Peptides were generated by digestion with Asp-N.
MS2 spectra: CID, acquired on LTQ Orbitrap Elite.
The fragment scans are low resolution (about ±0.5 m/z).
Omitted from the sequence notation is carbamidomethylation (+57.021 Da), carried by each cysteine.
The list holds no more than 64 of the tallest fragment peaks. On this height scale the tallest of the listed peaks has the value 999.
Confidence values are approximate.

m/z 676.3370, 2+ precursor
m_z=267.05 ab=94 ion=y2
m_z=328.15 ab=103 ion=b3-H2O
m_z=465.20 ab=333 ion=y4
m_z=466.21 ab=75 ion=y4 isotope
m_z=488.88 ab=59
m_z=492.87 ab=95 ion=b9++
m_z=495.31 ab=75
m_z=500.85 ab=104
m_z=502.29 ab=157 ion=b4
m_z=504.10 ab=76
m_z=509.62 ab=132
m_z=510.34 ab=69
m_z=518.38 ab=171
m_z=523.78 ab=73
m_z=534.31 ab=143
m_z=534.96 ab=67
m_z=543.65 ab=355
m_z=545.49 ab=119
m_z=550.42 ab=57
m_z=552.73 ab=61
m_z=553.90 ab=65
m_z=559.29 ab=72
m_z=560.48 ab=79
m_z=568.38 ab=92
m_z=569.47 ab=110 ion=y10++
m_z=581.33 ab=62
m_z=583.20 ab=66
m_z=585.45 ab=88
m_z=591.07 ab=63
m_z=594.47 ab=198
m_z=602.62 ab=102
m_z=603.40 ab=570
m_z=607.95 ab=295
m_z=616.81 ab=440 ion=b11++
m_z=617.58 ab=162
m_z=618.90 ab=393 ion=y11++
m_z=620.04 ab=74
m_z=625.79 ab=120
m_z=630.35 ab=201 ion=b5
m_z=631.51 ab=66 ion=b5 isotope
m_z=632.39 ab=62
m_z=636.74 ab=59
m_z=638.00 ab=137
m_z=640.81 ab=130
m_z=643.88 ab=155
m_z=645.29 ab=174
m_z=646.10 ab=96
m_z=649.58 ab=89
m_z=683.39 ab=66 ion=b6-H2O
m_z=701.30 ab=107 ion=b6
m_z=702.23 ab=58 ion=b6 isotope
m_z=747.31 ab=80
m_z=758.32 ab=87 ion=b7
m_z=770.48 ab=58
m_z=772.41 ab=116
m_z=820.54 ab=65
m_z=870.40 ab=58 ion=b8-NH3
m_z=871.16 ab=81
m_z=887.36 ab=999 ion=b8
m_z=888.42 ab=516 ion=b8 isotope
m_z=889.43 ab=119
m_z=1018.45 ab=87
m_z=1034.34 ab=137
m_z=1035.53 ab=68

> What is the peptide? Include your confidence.
1. DVMRKAGEPTFT | 99%